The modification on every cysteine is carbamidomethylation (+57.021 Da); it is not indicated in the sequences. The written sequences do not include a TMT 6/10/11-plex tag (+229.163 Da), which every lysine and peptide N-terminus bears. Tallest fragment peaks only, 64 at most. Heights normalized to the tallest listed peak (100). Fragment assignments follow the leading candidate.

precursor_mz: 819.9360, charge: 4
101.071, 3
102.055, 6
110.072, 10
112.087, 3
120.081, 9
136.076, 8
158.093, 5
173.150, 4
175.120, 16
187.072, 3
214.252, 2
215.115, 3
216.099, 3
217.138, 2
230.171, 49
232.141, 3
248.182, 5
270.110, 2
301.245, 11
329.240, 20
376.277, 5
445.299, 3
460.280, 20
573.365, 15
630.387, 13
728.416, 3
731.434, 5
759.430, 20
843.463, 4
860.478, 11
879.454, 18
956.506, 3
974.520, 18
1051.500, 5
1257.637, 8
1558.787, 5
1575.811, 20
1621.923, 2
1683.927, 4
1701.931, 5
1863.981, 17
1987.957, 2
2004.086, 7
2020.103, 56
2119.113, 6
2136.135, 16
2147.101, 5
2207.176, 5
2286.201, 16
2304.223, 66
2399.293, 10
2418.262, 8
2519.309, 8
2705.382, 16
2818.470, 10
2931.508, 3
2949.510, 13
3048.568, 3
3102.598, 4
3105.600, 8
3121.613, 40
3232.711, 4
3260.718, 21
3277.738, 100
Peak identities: 175.120 = y1+; 232.141 = y2+; 879.454 = y7+; 1051.500 = y9+; 1575.811 = y14+; 2020.103 = y16+; 329.240 = b1+; 460.280 = b2+; 573.365 = b3+; 630.387 = b4+; 759.430 = b5+; 860.478 = b6+; 974.520 = b7+; 1257.637 = b10+; 1701.931 = b12+; 2705.382 = b21+; 2818.470 = b22+; 3102.598 = b25+; 158.093 = y1-NH3+; 215.115 = y2-NH3+; 1558.787 = y14-NH3+; 2286.201 = y19-NH3+; 956.506 = b7-H2O+; 1683.927 = b12-H2O+; 301.245 = a1+; 731.434 = a5+; 187.072 = internal GE; 216.099 = internal TN; 445.299 = internal SK; 728.416 = internal PADSK; 101.071 = Imm-Q; 102.055 = Imm-E; 112.087 = Imm-R-NH3; 120.081 = Imm-F; 230.171 = whole tag
Shortlist:
- VMLGETNPADSKPGTIRGDFCIQVGR	99%
PTMs: only the fixed ones
Calculated monoisotopic mass: 3275.7160 Da
Mass error: -0.4 ppm
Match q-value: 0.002

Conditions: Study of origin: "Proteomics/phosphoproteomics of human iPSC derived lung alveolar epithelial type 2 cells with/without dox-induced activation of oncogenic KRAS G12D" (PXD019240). Material from Homo sapiens was analysed. Sample conditions: strain: iPSC line with NKX2-1 GFP and SFTPC tdTomato reporters; material: iPSC-derived alveolar epithelial type 2 cells; genotype: doxycycline-inducible KRAS G12D in AAVS1; extract: whole proteome; tmt mix: doxycycline vs vehicle. Proteolysis was carried out with trypsin. Instrument: Q Exactive HF-X. Processing: isotope clusters collapsed and converted to charge 1; other peaks left as measured.